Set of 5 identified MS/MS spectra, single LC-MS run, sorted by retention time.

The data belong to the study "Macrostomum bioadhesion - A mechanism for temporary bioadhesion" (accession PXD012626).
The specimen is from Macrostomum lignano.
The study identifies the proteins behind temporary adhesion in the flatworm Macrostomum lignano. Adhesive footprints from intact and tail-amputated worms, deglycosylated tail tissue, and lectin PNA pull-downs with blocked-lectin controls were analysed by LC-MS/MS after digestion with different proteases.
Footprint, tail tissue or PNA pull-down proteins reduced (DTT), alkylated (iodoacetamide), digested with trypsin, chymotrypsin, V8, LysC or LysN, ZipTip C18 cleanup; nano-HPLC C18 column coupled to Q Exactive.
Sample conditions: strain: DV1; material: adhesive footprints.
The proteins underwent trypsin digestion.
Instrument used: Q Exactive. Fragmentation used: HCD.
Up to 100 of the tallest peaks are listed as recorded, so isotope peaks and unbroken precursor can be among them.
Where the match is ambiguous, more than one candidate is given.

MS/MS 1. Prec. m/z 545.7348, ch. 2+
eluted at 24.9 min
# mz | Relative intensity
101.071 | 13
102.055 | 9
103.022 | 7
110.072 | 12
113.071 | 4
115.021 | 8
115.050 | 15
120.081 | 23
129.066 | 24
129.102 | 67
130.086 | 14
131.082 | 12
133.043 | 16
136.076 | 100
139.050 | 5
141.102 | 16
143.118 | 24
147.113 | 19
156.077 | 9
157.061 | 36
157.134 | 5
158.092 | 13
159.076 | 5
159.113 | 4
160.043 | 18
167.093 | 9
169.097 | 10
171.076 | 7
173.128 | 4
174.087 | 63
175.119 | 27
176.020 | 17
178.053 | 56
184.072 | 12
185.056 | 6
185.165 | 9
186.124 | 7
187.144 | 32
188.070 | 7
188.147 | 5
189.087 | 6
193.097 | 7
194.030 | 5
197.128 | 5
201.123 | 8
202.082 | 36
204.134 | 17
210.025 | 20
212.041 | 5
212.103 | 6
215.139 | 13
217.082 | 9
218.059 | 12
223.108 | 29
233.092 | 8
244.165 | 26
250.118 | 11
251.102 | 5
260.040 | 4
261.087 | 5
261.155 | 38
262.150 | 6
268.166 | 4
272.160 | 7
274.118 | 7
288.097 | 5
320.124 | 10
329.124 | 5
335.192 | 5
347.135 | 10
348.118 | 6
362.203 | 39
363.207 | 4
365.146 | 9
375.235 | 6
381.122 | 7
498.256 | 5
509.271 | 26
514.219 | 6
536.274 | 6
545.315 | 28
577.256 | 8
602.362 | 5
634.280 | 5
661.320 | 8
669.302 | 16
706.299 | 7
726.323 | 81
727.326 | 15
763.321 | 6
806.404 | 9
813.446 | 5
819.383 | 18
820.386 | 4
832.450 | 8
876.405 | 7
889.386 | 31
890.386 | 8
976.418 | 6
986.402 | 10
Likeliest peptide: NSYGC[Carbamidomethyl]FTGGK (confidence 0.99)
PTMs: carbamidomethylation on C5 | Formula: C46H67N13O16S | Calculated mass: 1089.4549 Da | Bond coverage: 9 of 9 | Residues whose order the peaks leave open: none
Fragment matches:
y1: 147.113
y2: 204.134
y3: 261.155
y4: 362.203
y5: 509.271
y6: 669.302
y7: 726.323
y8: 889.386
y9: 976.418
b2: 202.082
b3: 365.146
y1-H2O: 129.102
y1-NH3: 130.086
y2-H2O: 186.124
b2-H2O: 184.072
b2-NH3: 185.056
b3-H2O: 347.135
b3-NH3: 348.118
a2: 174.087
internal YGC[Carbamidomethyl]: 381.122
immonium F: 120.081
immonium C(cam): 133.043
immonium Y: 136.076
y4 isotope: 363.207
y7 isotope: 727.326
y8 isotope: 890.386

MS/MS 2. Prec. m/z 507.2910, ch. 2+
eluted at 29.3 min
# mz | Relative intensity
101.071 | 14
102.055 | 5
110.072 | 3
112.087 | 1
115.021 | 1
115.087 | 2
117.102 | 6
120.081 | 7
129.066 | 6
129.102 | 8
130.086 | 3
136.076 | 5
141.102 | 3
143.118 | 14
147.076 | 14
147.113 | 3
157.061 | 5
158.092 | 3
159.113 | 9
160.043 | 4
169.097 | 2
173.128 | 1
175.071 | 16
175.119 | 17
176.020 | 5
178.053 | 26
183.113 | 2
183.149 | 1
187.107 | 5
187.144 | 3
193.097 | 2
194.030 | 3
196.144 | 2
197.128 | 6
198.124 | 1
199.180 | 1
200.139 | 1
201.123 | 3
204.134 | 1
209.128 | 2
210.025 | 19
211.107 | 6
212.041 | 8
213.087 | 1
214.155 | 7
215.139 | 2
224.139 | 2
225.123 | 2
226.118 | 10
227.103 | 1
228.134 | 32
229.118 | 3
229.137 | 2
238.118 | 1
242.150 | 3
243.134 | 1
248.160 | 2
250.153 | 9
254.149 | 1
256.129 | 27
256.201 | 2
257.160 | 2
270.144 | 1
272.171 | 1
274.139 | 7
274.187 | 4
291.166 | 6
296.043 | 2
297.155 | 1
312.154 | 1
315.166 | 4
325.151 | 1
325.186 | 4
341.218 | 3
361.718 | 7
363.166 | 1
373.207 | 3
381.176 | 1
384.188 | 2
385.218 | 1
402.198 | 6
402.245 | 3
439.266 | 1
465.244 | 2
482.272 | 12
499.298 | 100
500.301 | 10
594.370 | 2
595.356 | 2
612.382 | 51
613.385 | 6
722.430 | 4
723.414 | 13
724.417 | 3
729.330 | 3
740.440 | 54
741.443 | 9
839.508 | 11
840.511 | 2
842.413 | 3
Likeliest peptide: SSVQLPQVR (confidence 0.99)
PTMs: none | Formula: C43H76N14O14 | Calculated mass: 1012.5665 Da | Bond coverage: 7 of 8 | Residues whose order the peaks leave open: none
Fragment matches:
y1: 175.119
y2: 274.187
y3: 402.245
y4: 499.298
y4++: 250.153
y5: 612.382
y6: 740.440
y7: 839.508
b2: 175.071
b3: 274.139
b4: 402.198
y1-NH3: 158.092
y2-NH3: 257.160
y3-NH3: 385.218
y4-NH3: 482.272
y5-NH3: 595.356
y6-NH3: 723.414
b2-H2O: 157.061
b3-H2O: 256.129
b4-H2O: 384.188
a2: 147.076
internal SV-CO: 159.113
internal SV-H2O: 169.097
internal SV: 187.107
internal PQ-CO: 198.124
internal VQ-CO: 200.139
internal QL-CO: 214.155
internal PQ: 226.118
internal VQ: 228.134
internal QL: 242.150
internal SVQ-H2O: 297.155
internal SVQ: 315.166
internal PQV: 325.186
internal VQL: 341.218
immonium Q: 101.071
immonium R-NH3: 112.087
internal VQ isotope: 229.137
y4 isotope: 500.301
y5 isotope: 613.385
y6-NH3 isotope: 724.417
y6 isotope: 741.443
y7 isotope: 840.511

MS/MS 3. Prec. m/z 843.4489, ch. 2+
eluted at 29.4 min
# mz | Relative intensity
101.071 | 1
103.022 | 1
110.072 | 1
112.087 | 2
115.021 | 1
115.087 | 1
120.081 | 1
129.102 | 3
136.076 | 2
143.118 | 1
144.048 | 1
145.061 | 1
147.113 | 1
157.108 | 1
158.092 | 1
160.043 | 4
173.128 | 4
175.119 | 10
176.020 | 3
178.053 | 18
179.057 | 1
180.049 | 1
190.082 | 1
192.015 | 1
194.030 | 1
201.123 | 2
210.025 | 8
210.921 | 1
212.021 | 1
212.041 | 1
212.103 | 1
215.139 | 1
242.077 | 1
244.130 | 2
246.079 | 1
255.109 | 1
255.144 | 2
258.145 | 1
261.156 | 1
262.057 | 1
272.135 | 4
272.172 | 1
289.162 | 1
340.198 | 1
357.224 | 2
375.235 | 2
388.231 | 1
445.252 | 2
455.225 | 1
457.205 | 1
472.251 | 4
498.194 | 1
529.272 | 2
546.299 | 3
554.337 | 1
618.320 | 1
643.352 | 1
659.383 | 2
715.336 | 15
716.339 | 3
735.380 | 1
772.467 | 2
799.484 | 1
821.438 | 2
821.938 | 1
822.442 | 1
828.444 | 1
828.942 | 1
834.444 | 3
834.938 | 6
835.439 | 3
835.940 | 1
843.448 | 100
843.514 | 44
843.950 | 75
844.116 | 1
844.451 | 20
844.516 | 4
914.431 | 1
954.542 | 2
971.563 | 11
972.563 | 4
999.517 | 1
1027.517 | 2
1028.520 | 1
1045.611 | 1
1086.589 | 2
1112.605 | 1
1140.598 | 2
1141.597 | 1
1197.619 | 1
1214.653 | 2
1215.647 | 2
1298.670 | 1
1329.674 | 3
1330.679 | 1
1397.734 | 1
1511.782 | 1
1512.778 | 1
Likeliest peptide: SLRDQDQALITGVNR (confidence 0.99)
PTMs: none | Formula: C69H120N24O25 | Calculated mass: 1684.8856 Da | Bond coverage: 12 of 14 | Residues whose order the peaks leave open: S1-L2, Q7-A8
Fragment matches:
y1: 175.119
y2: 289.162
y3: 388.231
y4: 445.252
y5: 546.299
y6: 659.383
y7: 772.467
y9: 971.563
y10: 1086.589
y11: 1214.653
y12: 1329.674
b2: 201.123
b3: 357.224
b4: 472.251
b6: 715.336
b8: 914.431
b9: 1027.517
b10: 1140.598
b12: 1298.670
b13: 1397.734
b14: 1511.782
y1-H2O: 157.108
y1-NH3: 158.092
y2-NH3: 272.135
y5-NH3: 529.272
y9-NH3: 954.542
y11-NH3: 1197.619
b3-NH3: 340.198
b4-NH3: 455.225
a2: 173.128
a9: 999.517
a10: 1112.605
prec-H2O++: 834.444
prec-NH3++: 834.938
prec++: 843.448
internal IT: 215.139
internal TGV: 258.145
immonium Q: 101.071
immonium R-NH3: 112.087
b6 isotope: 716.339
prec-NH3++ isotope: 835.439
prec-NH3++ 2nd isotope: 835.940
prec++ isotope: 843.950
prec++ 2nd isotope: 844.451
y9 isotope: 972.563
b9 isotope: 1028.520
b10 isotope: 1141.597
y11 isotope: 1215.647
y12 isotope: 1330.679
b14 isotope: 1512.778

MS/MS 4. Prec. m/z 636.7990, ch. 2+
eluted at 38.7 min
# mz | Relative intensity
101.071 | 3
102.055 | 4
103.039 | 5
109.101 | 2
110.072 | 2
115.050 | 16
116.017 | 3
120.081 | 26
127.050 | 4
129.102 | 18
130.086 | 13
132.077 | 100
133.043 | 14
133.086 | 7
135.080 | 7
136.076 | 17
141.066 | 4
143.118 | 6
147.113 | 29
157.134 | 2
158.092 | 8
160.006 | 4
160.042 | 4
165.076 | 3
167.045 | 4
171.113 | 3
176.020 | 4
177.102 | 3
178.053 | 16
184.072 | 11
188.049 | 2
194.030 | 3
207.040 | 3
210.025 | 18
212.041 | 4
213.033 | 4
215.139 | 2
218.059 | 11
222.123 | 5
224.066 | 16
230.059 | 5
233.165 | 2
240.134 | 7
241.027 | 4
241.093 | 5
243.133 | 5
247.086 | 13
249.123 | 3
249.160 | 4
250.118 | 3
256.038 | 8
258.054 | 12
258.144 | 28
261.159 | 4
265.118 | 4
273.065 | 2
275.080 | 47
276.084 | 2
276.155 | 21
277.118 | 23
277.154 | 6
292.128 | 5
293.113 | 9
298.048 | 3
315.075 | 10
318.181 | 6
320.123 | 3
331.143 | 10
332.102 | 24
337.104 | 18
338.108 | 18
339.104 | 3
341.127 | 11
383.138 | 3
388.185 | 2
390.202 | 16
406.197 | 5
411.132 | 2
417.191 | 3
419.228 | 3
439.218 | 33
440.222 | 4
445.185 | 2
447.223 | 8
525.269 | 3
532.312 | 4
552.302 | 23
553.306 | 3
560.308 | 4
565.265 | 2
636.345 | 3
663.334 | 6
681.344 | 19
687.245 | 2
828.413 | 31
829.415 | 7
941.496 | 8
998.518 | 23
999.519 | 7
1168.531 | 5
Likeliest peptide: NC[Carbamidomethyl]GLFELYEK (confidence 0.99)
PTMs: carbamidomethylation on C2 | Formula: C57H85N13O18S | Calculated mass: 1271.5856 Da | Bond coverage: 8 of 9 | Residues whose order the peaks leave open: N1-C2
Fragment matches:
y1: 147.113
y2: 276.155
y3: 439.218
y4: 552.302
y5: 681.344
y6: 828.413
y7: 941.496
y8: 998.518
b2: 275.080
b3: 332.102
b4: 445.185
y1-H2O: 129.102
y1-NH3: 130.086
y2-H2O: 258.144
y5-H2O: 663.334
y6-NH3++: 406.197
b2-NH3: 258.054
b3-NH3: 315.075
a2: 247.086
a4: 417.191
internal GL-CO: 143.118
internal GL: 171.113
internal EL-CO: 215.139
internal C[Carbamidomethyl]G: 218.059
internal LF-CO: 233.165
internal EL: 243.133
internal FE-CO: 249.123
internal LY-CO: 249.160
internal LF: 261.159
internal YE-CO: 265.118
internal FE: 277.118
internal LY: 277.154
internal YE: 293.113
internal GLF: 318.181
internal C[Carbamidomethyl]GL: 331.143
internal LFE: 390.202
internal GLFE: 447.223
immonium E: 102.055
immonium F: 120.081
immonium C(cam): 133.043
immonium Y: 136.076
b2 isotope: 276.084
y3 isotope: 440.222
y4 isotope: 553.306
y6 isotope: 829.415
y8 isotope: 999.519

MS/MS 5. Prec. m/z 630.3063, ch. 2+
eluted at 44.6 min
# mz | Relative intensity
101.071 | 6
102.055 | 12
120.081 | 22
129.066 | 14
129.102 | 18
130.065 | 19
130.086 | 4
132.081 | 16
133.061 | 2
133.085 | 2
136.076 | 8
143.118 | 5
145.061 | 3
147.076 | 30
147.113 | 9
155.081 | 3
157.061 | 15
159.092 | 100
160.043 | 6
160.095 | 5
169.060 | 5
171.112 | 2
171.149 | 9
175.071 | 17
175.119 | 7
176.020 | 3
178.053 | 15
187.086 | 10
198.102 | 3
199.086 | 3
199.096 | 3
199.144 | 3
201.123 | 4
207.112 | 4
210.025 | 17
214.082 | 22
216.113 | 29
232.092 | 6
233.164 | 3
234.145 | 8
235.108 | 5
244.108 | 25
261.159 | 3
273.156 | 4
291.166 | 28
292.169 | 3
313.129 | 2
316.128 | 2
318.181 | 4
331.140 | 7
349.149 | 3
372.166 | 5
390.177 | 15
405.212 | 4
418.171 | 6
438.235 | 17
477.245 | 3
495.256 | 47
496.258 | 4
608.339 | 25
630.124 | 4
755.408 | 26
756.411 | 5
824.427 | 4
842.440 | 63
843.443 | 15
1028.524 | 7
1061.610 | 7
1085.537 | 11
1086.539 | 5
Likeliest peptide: SSGWSFLGFGSK (confidence 0.99)
PTMs: none | Formula: C59H82N14O17 | Calculated mass: 1258.5982 Da | Bond coverage: 10 of 11 | Residues whose order the peaks leave open: none
Fragment matches:
y1: 147.113
y2: 234.145
y3: 291.166
y4: 438.235
y5: 495.256
y6: 608.339
y7: 755.408
y8: 842.440
y9: 1028.524
y10: 1085.537
b2: 175.071
b3: 232.092
b4: 418.171
y1-H2O: 129.102
y1-NH3: 130.086
y3-H2O: 273.156
y5-H2O: 477.245
y8-H2O: 824.427
b2-H2O: 157.061
b3-H2O: 214.082
a2: 147.076
a4: 390.177
internal LG-CO: 143.118
internal SG: 145.061
internal LG: 171.112
internal SF-CO: 207.112
internal GW-CO: 216.113
internal FL-CO: 233.164
internal SF: 235.108
internal GW: 244.108
internal FL: 261.159
internal SGW-H2O: 313.129
internal FLG: 318.181
internal SGW: 331.140
internal GFGS: 349.149
internal SFLG: 405.212
immonium F: 120.081
immonium W: 159.092
immonium W isotope: 160.095
y3 isotope: 292.169
y5 isotope: 496.258
y7 isotope: 756.411
y8 isotope: 843.443
y10 isotope: 1086.539